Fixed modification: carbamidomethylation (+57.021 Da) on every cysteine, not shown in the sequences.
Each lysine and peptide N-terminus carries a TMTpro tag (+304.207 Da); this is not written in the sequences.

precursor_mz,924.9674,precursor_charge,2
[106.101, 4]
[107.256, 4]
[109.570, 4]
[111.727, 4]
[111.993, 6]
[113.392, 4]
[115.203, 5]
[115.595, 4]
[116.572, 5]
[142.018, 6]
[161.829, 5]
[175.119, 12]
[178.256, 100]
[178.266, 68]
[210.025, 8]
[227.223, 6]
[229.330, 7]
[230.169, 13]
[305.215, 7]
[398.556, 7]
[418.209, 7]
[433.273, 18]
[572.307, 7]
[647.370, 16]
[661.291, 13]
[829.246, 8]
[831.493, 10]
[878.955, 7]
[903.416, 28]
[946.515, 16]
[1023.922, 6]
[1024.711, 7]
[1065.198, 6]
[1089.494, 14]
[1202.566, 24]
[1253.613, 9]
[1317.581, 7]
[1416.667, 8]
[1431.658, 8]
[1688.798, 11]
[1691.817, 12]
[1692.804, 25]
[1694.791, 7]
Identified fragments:
y1 +R 175.12
y3 +EN 418.21
y5 +NE 661.29
y7 +IE 903.42
y9 +AD 1089.49
y10 +I 1202.57
y11 +D 1317.58
y12 +V 1416.67
b1 +Q 433.27
b3 +VD 647.37
b5 +IA 831.49
b6 +D 946.52
cleaved tag 305.22
Interpretation: QVDIADIENEENR (confidence 0.99)
Mods: only the fixed ones
Chemical formula: C70[13C]7H126N20[15N]2O30
Mass error: +0.9 ppm
Explained intensity: 33%
Bond coverage: 9 of 12
Source protein: Neuroblastoma amplified sequence (Nbas, E9Q411)
Protein positions: 2129-2141
Species: Mus musculus

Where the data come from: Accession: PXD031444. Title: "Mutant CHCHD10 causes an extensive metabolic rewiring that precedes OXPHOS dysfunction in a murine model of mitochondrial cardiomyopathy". Source organism: Mus musculus. Conditions of this sample: material: heart. Digestion protease: trypsin. Fragment spectra were generated by HCD and measured on Orbitrap Fusion Lumos.